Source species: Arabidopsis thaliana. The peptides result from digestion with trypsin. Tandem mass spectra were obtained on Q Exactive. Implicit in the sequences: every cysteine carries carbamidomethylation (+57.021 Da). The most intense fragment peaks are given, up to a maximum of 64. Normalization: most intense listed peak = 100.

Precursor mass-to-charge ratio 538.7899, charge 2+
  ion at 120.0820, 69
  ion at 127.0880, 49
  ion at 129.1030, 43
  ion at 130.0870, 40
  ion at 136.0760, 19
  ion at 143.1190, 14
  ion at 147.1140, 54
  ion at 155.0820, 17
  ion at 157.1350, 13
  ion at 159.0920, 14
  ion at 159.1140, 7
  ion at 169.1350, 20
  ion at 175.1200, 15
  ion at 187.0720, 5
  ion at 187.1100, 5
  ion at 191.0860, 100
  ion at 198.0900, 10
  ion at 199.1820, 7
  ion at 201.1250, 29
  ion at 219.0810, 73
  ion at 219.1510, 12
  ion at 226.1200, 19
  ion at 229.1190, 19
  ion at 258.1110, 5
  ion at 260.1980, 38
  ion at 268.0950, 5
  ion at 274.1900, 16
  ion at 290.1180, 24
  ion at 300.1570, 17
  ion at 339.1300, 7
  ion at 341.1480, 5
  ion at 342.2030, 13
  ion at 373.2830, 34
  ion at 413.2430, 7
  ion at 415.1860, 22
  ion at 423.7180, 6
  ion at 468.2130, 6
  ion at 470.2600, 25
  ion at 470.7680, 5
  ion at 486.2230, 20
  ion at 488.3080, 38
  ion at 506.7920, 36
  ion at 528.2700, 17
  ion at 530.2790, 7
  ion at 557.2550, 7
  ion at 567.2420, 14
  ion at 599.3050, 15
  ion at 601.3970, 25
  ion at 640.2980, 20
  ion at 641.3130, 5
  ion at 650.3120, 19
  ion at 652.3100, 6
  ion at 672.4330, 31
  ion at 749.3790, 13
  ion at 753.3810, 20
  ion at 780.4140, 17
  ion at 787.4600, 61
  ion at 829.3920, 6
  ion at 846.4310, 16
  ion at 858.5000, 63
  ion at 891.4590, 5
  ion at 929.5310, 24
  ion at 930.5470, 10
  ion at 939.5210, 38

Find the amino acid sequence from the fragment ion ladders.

The precursor at m/z 538.7899 with charge 2+ has a neutral mass of 1075.565 Da.

y series from the C-terminal end, starting value H2O + H+ (19.018):
y1 147.1140: +128.0962 = K
y2 260.1980: +113.0840 = L/I
y3 373.2830: +113.0850 = L/I
y4 488.3080: +115.0250 = D
y5 601.3970: +113.0890 = L/I
y6 672.4330: +71.0360 = A
y7 787.4600: +115.0270 = D
y8 858.5000: +71.0400 = A
y9 929.5310: +71.0310 = A
Difference between MH+ and the last y ion: 147.04 = M(+15.99)

b ions in order from the N-terminus, measured from a proton (1.007):
b2 219.0810: +218.0737 = a gap that fits A + M(+15.99), or M + S (order open)
b3 290.1180: +71.0370 = A

This spectrum was matched to M(ox)AADAIDLLK, which has a computed mass of 1075.558 Da. These steps cannot tell L from I.

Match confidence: 99%
Ions assigned:
129.1030,y1-H2O
130.0870,y1-NH3
147.1140,y1
155.0820,b2-CH4SO
187.0720,int(AD)
191.0860,a2
201.1250,int(ID-CO)
219.0810,b2
226.1200,b3-CH4SO
229.1190,int(ID)
258.1110,int(AAD)
260.1980,y2
290.1180,b3
300.1570,int(DAI)
341.1480,b4-CH4SO
342.2030,int(IDL)
373.2830,y3
413.2430,int(AIDL)
415.1860,int(DAID)
488.3080,y4
506.7920,precursor-CH4SO++
530.2790,precursor-NH3++
601.3970,y5
640.2980,b7-CH4SO
672.4330,y6
753.3810,b8-CH4SO
787.4600,y7
858.5000,y8
929.5310,y9